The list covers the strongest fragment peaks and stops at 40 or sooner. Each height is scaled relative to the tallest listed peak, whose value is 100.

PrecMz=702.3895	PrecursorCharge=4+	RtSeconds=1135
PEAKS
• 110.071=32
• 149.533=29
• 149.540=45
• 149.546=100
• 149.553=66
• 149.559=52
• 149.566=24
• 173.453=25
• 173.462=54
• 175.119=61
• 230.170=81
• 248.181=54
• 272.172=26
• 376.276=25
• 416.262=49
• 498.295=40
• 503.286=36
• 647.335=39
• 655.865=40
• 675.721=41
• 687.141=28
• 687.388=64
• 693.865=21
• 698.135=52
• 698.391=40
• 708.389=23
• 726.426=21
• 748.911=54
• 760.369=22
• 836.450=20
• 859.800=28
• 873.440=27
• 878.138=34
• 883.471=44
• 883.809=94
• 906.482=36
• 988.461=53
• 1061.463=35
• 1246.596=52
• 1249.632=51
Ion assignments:
mz,ion
110.071,imm(H)
175.119,y1
230.170,intact tag
498.295,y6++
655.865,y9++
675.721,y13+++
698.135,precursor-NH3++++
698.391,precursor-NH3++++ M+1
748.911,b9++
878.138,b17+++
906.482,b12++
Possible peptides:
1. [TMT6plex]-ASQHELEK[TMT6plex]DLSDK[TMT6plex]QTAYR, 40%

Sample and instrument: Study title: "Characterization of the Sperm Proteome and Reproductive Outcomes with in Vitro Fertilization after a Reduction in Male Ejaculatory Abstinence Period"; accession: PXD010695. The sample was obtained from Homo sapiens. The sample: material: sperm from semen; clinical group: normal. The proteins were cleaved with trypsin. Acquired on Orbitrap Fusion with HCD.